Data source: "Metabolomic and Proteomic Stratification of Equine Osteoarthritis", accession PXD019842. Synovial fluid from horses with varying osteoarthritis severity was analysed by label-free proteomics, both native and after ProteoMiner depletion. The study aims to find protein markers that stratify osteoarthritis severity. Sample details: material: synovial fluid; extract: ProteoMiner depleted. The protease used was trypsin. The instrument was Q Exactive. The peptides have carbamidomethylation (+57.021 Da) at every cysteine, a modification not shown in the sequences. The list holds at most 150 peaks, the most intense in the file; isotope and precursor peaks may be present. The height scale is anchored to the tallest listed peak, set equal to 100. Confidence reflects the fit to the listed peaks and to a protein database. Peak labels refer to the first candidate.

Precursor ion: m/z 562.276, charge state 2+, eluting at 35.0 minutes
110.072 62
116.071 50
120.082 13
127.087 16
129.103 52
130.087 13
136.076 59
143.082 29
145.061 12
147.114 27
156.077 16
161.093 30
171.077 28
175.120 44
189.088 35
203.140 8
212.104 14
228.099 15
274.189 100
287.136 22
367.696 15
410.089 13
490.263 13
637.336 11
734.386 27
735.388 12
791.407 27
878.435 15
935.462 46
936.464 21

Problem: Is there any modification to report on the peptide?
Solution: No, nothing to report.

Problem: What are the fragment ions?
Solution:
- y1, 175.120
- y2, 274.189
- y4, 490.263
- y5, 637.336
- y6, 734.386
- y6^2, 367.696
- y7, 791.407
- y8, 878.435
- y9, 935.462
- b2, 189.088
- b2-H2O, 171.077
- b3-H2O, 228.099
- a2, 161.093
- GS internal, 145.061
- imm. F, 120.082
- y6 isotope, 735.388
- y9 isotope, 936.464

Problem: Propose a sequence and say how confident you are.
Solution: STGSGPFTDVR
Confidence: very high, 99%